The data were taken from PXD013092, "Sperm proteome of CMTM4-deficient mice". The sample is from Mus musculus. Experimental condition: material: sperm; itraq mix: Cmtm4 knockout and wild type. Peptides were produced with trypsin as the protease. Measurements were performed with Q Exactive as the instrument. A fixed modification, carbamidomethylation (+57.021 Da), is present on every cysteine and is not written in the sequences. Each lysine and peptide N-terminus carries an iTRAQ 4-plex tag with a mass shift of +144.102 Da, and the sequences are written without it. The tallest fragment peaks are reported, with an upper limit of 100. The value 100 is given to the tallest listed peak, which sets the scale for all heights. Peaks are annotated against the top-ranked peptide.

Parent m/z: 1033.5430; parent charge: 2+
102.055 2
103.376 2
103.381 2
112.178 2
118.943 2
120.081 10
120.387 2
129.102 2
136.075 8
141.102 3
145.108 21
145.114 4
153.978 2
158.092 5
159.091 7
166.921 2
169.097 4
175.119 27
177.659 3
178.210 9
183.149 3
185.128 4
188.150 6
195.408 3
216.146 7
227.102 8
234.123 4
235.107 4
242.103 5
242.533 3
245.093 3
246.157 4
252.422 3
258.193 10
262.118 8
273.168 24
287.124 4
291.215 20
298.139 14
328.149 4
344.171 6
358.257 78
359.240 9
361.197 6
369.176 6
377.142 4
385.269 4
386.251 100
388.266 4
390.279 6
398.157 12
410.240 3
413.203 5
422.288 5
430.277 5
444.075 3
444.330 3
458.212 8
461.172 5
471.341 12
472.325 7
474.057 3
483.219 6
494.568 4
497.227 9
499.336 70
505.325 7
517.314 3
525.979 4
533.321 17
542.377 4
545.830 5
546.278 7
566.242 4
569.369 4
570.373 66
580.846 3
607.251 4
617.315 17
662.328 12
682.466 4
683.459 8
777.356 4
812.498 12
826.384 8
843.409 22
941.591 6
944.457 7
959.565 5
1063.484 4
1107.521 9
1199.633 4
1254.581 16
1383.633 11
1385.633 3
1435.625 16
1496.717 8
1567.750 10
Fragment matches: y1 175.119, y2 361.197, y4 546.278, y5 617.315, y7 843.409, y8 944.457, y9 1107.521, y10 1254.581, y11 1383.633, y12 1496.717, y13 1567.750, b1 216.146, b2 273.168, b3 386.251, b4 499.336, b5 570.373, b6 683.459, b7 812.498, b8 959.565, y1-NH3 158.092, y2-NH3 344.171, y3-NH3 458.212, y7-NH3 826.384, a1 188.150, a3 358.257, a4 471.341, a5 542.377, internal LA 185.128, internal PE 227.102, internal PEA 298.139, internal TPE 328.149, internal PEAA 369.176, internal PEAAN 483.219, E immonium 102.055, F immonium 120.081, Y immonium 136.075, W immonium 159.091, intact tag 145.108
Possible peptides:
* AGLLALEFYTPEAANWR (secure, 99%)
Modifications: only the fixed ones | Elemental formula: C94[13C]3H144N23[15N]O26 | Precursor error: -1.9 ppm | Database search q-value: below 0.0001 | Protein: Dipeptidyl peptidase 3 (Dpp3, Q99KK7) | Observed mass: 2065.071 Da | Residues the ladder does not order: P11-E12, A14-N15